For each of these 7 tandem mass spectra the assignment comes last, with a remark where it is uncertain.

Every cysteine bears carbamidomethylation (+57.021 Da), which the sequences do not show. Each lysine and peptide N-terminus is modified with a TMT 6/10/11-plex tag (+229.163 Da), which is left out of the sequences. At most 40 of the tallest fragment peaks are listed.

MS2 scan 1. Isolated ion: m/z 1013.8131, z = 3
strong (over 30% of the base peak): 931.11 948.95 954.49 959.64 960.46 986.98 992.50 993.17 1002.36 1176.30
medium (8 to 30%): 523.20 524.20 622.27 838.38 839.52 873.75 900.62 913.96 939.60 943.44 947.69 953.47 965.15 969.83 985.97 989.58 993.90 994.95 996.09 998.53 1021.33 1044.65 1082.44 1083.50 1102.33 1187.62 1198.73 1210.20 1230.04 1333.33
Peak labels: no ion series assigned
Interpretation: no peptide assigned

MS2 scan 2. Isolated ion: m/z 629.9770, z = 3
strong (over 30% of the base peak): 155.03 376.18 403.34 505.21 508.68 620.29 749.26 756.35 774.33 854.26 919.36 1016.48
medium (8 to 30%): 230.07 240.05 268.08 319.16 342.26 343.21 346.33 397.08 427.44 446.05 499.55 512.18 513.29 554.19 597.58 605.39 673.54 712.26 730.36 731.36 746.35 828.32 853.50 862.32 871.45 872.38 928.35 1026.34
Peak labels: y1 (376.18); y2 (505.21); y3 (620.29); y4 (749.26); y5 (862.32); y6 (919.36); y7 (1016.48); y7²⁺ (508.68); b1 (343.21); b5 (872.38); b7 (1026.34); y4-H2O (731.36); b3-H3PO4 (513.29); b5-H3PO4 (774.33); b5-H2O (854.26); b6-H3PO4 (871.45); b7-H3PO4 (928.35); prec-H3PO4³⁺ (597.58)
Interpretation: LTS(ph)CTPGLEDEK
How sure: more likely than not
Other possibilities: LT(ph)SCTPGLEDEK (less likely)
The doubt is over which residue is modified.

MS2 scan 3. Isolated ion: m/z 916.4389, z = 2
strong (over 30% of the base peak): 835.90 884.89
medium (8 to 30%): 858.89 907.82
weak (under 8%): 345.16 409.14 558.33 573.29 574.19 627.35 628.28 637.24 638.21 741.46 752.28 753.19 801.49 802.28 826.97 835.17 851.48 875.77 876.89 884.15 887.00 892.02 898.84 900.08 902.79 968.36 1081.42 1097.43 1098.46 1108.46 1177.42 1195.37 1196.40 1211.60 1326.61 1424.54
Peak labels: no ion series assigned
Interpretation: no peptide assigned

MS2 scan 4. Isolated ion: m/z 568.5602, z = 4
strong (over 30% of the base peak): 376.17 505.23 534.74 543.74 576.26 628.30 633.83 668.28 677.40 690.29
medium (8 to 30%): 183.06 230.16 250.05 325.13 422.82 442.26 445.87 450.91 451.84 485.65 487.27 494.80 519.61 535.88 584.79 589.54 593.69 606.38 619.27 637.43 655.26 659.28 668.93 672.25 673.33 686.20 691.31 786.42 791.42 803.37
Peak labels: y1 (376.17); y2 (505.23); y3 (576.26); y4 (690.29); y5 (803.37); y6²⁺ (450.91); b11²⁺ (791.42); y2-H2O (487.27); y4-H2O (672.25); y4-NH3 (673.33); y5-NH3 (786.42); b8-H2O²⁺ (633.83); b9-H3PO4²⁺ (637.43); b8-H3PO4²⁺ or y9²⁺ (593.69); b9²⁺ or b10-H3PO4²⁺ (686.20); y4 iso1 (691.31)
Interpretation: KSSTGS(ph)PTSPLNAEK
How sure: about even
Other possibilities: KSS(ph)TGSPTSPLNAEK (less likely); KS(ph)STGSPTSPLNAEK (less likely); KSST(ph)GSPTSPLNAEK (less likely)
The doubt is over which residue is modified.

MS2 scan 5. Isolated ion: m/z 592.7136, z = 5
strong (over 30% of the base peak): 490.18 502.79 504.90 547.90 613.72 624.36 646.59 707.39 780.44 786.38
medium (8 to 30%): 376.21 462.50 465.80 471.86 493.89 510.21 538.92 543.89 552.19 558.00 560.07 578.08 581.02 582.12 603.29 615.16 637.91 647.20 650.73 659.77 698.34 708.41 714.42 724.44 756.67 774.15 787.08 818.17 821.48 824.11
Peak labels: y1 (376.21); y2 (490.18); y3 (603.29); y7²⁺ (502.79); y10²⁺ (624.36); y11²⁺ (659.77); y12²⁺ (724.44); y13²⁺ (774.15); b3 (552.19); b10²⁺ (707.39); b11³⁺ (504.90); b12³⁺ (547.90); b20³⁺ (786.38); b9²⁺ or y11-H2O²⁺ (650.73); b12²⁺ or y14-H2O²⁺ (821.48)
Interpretation: QGHRPLS(ph)QSIVEAGSVGQTDLNK
How sure: more likely than not
Other possibilities: QGHRPLSQS(ph)IVEAGSVGQTDLNK (less likely)
The doubt is over which residue is modified.

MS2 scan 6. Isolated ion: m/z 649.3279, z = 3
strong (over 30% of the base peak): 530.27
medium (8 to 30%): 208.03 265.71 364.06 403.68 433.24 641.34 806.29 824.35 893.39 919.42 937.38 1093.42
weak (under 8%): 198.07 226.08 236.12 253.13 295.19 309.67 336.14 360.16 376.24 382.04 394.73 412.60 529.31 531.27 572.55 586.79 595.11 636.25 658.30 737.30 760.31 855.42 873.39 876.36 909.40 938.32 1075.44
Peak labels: y1 (376.24); y2 (433.24); y3 (530.27); y3²⁺ (265.71); y4 (658.30); b4 (636.25); b5 (737.30); b6 (824.35); b7 (937.38); y4-NH3 (641.34); b6-H2O (806.29); b7-H2O (919.42); b9-H3PO4 (1093.42); y3 iso1 (531.27); b7 iso1 (938.32)
Interpretation: AM(ox)STTSISS(ph)PQPGK
How sure: more likely than not
Other possibilities: AM(ox)STTSIS(ph)SPQPGK (less likely)
The doubt is over which residue is modified.

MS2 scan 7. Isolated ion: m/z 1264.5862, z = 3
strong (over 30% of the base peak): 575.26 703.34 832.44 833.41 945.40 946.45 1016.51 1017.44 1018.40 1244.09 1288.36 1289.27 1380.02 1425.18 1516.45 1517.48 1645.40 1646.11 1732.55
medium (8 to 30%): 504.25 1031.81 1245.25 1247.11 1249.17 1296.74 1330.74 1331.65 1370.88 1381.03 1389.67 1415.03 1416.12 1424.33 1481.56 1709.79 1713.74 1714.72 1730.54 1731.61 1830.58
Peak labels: no ion series assigned
Interpretation: unidentified

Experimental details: organism=Homo sapiens. MS/MS acquired on Orbitrap Fusion. Fragments were measured at unit resolution, so match them within 0.5 m/z.